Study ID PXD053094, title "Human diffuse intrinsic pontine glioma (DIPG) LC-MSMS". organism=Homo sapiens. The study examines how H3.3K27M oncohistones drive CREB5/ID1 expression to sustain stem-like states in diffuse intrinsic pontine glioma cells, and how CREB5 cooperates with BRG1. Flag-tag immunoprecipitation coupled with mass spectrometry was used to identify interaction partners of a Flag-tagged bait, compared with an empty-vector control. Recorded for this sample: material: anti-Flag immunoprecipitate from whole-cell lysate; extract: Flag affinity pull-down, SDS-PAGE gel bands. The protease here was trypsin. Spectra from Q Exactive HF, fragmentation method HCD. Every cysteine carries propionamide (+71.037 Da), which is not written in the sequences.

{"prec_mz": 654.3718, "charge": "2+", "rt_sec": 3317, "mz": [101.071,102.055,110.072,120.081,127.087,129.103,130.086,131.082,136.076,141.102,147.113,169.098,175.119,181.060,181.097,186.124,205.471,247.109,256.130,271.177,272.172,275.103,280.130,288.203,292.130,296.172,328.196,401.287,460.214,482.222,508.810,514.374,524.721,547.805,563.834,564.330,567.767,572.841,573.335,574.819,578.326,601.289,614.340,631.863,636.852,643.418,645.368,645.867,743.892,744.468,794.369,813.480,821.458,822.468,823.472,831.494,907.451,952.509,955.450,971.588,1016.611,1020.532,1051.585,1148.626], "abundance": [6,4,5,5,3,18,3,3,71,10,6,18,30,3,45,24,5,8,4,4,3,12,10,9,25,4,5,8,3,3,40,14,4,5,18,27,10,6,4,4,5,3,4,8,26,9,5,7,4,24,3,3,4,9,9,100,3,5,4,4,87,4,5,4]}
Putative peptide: unassigned
Observed mass: 1306.729 Da